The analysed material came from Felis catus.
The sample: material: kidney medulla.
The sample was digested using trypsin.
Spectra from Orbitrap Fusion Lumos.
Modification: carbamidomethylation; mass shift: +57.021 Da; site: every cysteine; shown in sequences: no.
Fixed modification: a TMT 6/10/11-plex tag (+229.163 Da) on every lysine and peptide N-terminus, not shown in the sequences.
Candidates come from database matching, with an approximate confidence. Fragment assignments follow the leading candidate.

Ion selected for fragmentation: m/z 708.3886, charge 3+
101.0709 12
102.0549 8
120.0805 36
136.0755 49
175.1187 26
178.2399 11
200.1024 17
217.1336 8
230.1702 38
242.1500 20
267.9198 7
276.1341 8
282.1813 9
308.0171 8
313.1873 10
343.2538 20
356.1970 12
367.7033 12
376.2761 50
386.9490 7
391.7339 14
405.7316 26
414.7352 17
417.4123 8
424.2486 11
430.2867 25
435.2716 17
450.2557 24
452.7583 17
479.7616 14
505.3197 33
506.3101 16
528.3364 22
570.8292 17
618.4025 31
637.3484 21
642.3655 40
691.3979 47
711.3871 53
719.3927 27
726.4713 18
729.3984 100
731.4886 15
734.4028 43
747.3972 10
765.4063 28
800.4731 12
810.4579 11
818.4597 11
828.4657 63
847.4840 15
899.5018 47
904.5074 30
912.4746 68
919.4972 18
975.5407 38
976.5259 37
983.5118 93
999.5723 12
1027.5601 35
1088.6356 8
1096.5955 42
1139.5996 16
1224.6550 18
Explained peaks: y1 = 175.1187, y3 = 435.2716, y4 = 506.3101, y5 = 637.3484, y6 = 765.4063, y7 = 912.4746, y8 = 983.5118, y9 = 1096.5955, y10 = 1224.6550, b1 = 343.2538, b2 = 430.2867, b4 = 642.3655, b5 = 729.3984, b6 = 828.4657, b7 = 899.5018, b8 = 1027.5601, b5-H2O = 711.3871, b6-H2O = 810.4579, a6 = 800.4731, a8 = 999.5723, int(AQ) = 200.1024, int(QL) = 242.1500, int(FQ) = 276.1341, int(AQL) = 313.1873, immonium Q = 101.0709, immonium F = 120.0805, cleaved tag = 230.1702
Assignment: LSPDSVAQLAFQMAFLR, 0.99
Theoretical neutral mass: 2122.1448 Da
Precursor mass error: -0.4 ppm
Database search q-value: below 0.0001
Taxon: Felis catus
Observed mass: 2122.144 Da